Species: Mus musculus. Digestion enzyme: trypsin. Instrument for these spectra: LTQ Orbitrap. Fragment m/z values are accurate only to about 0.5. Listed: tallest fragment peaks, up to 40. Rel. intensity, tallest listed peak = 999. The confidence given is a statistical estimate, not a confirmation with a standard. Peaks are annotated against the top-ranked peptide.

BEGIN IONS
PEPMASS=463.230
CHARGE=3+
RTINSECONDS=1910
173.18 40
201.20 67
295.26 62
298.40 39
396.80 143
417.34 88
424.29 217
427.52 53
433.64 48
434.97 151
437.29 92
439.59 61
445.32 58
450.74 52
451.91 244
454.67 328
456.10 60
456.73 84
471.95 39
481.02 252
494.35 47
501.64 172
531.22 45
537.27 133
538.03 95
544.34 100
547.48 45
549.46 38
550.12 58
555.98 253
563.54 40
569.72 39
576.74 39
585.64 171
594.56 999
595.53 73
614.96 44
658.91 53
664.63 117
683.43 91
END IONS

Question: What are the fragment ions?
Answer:
* 173.18 = a_2
* 201.20 = b_2
* 295.26 = y_3
* 396.80 = y_10^3+
* 424.29 = y_7^2+
* 481.02 = y_8^2+
* 537.27 = y_9^2+
* 547.48 = b_9^2+
* 594.56 = y_10^2+
* 658.91 = y_11^2+

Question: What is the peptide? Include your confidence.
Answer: AENLLHDHYGGR[Label:13C(6)] 99%